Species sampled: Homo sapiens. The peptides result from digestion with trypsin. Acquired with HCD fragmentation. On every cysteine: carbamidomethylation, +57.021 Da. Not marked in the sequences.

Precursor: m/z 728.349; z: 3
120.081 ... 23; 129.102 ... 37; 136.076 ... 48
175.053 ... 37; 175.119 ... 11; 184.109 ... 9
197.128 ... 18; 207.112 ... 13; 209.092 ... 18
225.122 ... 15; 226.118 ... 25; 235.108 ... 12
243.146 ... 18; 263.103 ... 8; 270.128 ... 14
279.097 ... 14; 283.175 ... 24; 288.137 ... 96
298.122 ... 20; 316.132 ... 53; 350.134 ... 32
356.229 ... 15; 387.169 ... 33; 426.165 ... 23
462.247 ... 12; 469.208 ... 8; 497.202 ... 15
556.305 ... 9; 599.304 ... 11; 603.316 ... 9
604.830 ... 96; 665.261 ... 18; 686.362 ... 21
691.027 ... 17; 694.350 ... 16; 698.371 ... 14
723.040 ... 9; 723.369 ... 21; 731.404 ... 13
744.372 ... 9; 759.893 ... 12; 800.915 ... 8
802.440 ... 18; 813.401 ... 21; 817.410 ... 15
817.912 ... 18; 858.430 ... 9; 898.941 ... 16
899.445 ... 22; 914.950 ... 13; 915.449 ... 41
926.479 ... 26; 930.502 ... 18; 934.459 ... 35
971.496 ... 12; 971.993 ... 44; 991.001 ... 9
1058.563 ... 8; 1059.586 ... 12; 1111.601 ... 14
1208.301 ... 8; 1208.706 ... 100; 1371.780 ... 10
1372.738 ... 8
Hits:
1) [+42.0106]-CLAYDFYPGKIDVHWTR	0.99
PTMs: acetylation on the N-terminus; Molecular formula: C102H143N25O27S; Calculated monoisotopic mass: 2182.0306 Da; Share of listed intensity explained: 59%; Bond coverage: 14 of 16; Species: Homo sapiens; Measured neutral mass: 2182.025 Da
Labelled peaks: {"175.119": "y1", "462.247": "y3", "599.304": "y4", "698.371": "y5", "813.401": "y6", "926.479": "y7", "1111.601": "y9", "556.305": "y9^2", "604.830": "y10^2", "686.362": "y11^2", "759.893": "y12^2", "817.410": "y13^2", "898.941": "y14^2", "934.459": "y15^2", "991.001": "y16^2", "316.132": "b2", "387.169": "b3", "665.261": "b5", "298.122": "b2-18", "175.053": "a1", "288.137": "a2", "207.112": "int(AY-28)", "235.108": "int(AY)", "263.103": "int(DF)", "279.097": "int(YD)", "283.175": "int(PGK)", "350.134": "int(AYD)", "426.165": "int(YDF)", "497.202": "int(AYDF)", "120.081": "Imm-F", "136.076": "Imm-Y", "817.912": "y13^2+i", "899.445": "y14^2+i"}